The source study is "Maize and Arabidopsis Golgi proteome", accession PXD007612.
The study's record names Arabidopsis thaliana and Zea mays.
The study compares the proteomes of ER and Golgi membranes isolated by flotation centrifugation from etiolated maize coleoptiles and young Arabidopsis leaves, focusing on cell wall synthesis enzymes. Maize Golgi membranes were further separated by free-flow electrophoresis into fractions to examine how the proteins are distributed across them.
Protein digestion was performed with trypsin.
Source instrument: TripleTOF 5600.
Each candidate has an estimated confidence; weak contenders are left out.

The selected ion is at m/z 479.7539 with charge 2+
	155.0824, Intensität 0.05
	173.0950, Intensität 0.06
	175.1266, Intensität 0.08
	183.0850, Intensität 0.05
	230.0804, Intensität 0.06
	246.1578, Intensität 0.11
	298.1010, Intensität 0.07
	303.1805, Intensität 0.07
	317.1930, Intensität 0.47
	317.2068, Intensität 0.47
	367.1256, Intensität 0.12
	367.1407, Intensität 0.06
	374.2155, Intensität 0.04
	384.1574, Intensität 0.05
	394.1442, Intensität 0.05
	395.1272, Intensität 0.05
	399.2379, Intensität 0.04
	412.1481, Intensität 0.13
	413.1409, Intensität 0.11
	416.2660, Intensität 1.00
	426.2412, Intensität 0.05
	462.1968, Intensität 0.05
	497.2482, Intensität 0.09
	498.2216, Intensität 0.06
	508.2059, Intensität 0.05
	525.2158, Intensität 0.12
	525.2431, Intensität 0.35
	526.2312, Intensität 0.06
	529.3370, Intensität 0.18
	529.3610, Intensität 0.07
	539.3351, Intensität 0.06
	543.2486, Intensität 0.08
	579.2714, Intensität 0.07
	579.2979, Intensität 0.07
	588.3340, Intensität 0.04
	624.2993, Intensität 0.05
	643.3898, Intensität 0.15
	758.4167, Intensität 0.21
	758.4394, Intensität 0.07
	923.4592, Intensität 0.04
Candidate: EADNIVAAR - 99%
Mods: none
Molecular formula: C39H67N13O15
Monoisotopic mass: 957.4880 Da
Precursor mass error: +5.5 ppm
Explained intensity: 62%
Backbone bonds with an ion: 6 of 8
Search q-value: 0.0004
Order not fixed by the main ion series: E1-A2, A8-R9
Ions assigned:
- a2, 173.10
- int DN, 230.08
- y2, 246.16
- b3-H2O, 298.10
- y3, 317.19
- y4-NH3, 399.24
- b4-H2O, 412.15
- b4-NH3, 413.14
- y4, 416.27
- b5-H2O, 525.24
- b5-NH3, 526.23
- y5, 529.34
- b5, 543.25
- b6-H2O, 624.30
- y6, 643.39
- y7, 758.42